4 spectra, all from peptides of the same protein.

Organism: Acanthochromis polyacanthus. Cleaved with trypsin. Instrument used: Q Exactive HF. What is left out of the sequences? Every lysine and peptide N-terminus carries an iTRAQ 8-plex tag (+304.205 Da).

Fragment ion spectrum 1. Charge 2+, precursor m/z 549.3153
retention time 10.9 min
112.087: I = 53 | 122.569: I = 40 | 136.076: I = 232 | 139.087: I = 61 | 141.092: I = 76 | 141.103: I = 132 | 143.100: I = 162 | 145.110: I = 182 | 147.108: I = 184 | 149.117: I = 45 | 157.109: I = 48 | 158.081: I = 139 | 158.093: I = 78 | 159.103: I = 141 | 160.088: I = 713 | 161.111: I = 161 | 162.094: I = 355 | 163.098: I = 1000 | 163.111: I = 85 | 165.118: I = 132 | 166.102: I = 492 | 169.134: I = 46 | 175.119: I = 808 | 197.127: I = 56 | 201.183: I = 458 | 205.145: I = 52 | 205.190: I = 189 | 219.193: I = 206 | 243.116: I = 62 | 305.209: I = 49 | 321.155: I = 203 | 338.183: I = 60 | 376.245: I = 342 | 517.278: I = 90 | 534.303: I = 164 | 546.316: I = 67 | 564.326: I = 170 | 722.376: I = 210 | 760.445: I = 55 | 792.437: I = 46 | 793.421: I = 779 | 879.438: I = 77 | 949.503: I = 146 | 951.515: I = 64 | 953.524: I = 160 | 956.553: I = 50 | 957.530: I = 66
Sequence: ASTPVYR (0.95)
Fragment ions: R-NH3 immonium = 112.087, Y immonium = 136.076, y1-H2O = 157.109, y1-NH3 = 158.093, y1 = 175.119, tag ion = 305.209, y2-NH3 = 321.155, y2 = 338.183, b1 = 376.245, y4-NH3 = 517.278, y4 = 534.303, b3-H2O = 546.316, b3 = 564.326, y6 = 722.376, b5 = 760.445

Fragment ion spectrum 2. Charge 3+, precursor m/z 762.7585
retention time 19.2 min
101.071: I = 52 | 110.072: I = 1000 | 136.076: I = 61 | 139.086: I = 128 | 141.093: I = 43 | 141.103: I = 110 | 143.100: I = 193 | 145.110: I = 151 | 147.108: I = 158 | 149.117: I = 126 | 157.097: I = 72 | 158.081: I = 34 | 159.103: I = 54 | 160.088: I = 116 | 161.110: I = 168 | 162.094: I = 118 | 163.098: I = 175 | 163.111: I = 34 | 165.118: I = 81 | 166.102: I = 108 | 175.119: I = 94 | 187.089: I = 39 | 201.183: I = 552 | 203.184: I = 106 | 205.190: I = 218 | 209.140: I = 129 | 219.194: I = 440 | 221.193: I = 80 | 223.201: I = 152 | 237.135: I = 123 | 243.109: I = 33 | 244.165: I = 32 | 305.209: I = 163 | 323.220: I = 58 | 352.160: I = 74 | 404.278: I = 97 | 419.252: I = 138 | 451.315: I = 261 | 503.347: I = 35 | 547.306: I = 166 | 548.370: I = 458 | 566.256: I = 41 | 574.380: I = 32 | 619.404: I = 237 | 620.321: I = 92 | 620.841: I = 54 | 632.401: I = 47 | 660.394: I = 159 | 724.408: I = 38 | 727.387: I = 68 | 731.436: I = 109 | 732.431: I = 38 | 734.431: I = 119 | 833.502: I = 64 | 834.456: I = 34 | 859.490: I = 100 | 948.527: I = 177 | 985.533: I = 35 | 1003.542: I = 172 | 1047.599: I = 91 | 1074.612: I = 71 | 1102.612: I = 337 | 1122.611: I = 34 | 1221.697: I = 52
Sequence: NQIAQSGVHVDVDAPK (0.99)
Fragment ions: Q immonium = 101.071, H immonium = 110.072, internal GV = 157.097, internal VH-CO = 209.140, internal VH = 237.135, tag ion = 305.209, internal HVD = 352.160, b1 = 419.252, y1 = 451.315, b2 = 547.306, y2 = 548.370, y3 = 619.404, a3 = 632.401, b3 = 660.394, b11^2 = 727.387, b4 = 731.436, y4 = 734.431, y5 = 833.502, b5 = 859.490, y6 = 948.527, b7-H2O = 985.533, b7 = 1003.542, y7 = 1047.599, a8 = 1074.612, b8 = 1102.612

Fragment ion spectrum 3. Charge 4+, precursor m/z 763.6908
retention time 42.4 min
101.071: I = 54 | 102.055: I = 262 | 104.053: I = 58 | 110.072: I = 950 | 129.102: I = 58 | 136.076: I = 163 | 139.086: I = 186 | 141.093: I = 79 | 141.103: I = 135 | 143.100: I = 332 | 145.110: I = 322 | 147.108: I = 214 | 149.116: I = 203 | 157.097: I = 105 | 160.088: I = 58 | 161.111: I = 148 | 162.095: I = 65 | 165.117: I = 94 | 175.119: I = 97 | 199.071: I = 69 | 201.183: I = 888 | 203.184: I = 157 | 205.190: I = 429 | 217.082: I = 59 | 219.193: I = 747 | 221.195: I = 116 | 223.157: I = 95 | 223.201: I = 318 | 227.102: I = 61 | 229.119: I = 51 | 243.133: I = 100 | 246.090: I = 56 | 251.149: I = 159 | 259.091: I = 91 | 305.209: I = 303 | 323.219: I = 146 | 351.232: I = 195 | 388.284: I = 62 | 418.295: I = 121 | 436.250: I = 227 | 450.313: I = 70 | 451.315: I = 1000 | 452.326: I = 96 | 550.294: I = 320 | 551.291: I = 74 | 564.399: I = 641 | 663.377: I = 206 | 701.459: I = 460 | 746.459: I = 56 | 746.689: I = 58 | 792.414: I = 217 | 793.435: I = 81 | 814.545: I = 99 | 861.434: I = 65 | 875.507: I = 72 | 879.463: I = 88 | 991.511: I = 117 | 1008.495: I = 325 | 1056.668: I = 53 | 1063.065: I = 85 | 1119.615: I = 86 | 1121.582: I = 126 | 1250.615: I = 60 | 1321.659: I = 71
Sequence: MNLESEIEALKEELIHLK (0.99)
Fragment ions: E immonium = 102.055, M immonium = 104.053, H immonium = 110.072, internal ES-H2O = 199.071, internal ES = 217.082, internal LE = 243.133, internal IH = 251.149, internal EE = 259.091, tag ion = 305.209, y3^2 = 351.232, b1 = 436.250, y1 = 451.315, b2 = 550.294, y2 = 564.399, b3 = 663.377, y3 = 701.459, b4 = 792.414, y4 = 814.545, b5-H2O = 861.434, b5 = 879.463, b6 = 1008.495, y6 = 1056.668, b13^2 = 1063.065, b14^2 = 1119.615, b7 = 1121.582, b8 = 1250.615, b9 = 1321.659

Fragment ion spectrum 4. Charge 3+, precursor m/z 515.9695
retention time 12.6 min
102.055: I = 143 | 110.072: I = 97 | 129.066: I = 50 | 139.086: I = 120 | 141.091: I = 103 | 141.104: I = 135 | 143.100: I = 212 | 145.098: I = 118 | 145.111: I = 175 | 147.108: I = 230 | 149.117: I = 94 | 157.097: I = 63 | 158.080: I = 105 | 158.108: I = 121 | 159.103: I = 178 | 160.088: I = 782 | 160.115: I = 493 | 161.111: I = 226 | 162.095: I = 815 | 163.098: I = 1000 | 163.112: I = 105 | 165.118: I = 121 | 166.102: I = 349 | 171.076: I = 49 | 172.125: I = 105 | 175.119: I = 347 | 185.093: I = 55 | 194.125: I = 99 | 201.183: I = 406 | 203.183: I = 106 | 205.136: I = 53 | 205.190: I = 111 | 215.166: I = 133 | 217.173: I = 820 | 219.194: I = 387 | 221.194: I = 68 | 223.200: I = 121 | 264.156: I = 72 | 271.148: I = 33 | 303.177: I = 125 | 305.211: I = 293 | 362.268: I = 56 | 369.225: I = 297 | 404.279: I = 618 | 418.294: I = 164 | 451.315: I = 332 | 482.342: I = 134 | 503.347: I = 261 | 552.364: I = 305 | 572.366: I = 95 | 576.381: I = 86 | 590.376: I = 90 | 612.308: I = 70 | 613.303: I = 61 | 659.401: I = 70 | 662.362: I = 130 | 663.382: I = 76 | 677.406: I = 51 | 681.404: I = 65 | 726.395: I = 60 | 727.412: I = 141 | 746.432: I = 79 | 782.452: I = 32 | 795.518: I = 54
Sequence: VVSSSTETK (0.99)
Fragment ions: E immonium = 102.055, tag ion = 305.211, b1 = 404.279, y1 = 451.315, b2 = 503.347, y2 = 552.364, b3-H2O = 572.366, b3 = 590.376, b4-H2O = 659.401, b4 = 677.406, y3 = 681.404, b5-H2O = 746.432, y4 = 782.452

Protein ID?
Keratin 18a, tandem duplicate 1 (A0A3Q1G7P9).

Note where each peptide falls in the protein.
ASTPVYR (28-34), MNLESEIEALKEELIHLK (207-224), NQIAQSGVHVDVDAPK (236-251), VVSSSTETK (427-435).

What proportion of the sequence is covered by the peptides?
50 of 437 amino acid residues (11%).